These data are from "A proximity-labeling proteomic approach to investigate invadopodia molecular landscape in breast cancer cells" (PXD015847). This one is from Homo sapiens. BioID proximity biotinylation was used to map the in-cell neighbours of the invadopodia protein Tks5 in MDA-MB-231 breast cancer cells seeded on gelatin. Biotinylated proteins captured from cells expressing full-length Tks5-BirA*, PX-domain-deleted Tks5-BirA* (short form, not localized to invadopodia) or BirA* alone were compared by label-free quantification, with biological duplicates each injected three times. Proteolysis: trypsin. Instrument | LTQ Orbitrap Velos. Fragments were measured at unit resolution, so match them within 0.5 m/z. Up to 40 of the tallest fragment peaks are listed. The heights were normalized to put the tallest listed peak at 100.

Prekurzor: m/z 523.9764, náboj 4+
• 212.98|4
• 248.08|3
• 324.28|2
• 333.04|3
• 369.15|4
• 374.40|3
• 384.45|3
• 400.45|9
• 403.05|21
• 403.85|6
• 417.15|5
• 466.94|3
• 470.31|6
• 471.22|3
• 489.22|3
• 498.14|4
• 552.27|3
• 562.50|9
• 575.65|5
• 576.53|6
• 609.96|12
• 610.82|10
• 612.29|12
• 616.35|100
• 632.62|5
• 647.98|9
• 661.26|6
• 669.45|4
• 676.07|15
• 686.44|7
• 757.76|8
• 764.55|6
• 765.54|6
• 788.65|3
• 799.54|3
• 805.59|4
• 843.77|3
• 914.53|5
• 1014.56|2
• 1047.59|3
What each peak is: y14+++ at 616.35, y11++ at 676.07, y6++ at 400.45, b10++ at 647.98, y12++ at 757.76, y5 at 686.44, y3 at 470.31, y7 at 914.53, y10++ at 632.62, b2 at 248.08, a4 at 552.27, y13++ at 843.77, y6 at 799.54
Putative peptide: SC[+57.0215]C[+57.0215]D[+57.0215]YSLHVDISEWHK
Confidence in the match: favoured
Other candidates: [+57.0215]-SC[+57.0215]C[+57.0215]DYSLHVDISEWHK (outside chance)
Source protein: Dihydropyrimidinase-related protein 2 (DPYSL2, Q16555)
Protein positions: 131-146
Taxon: Homo sapiens
Observed mass: 2091.876 Da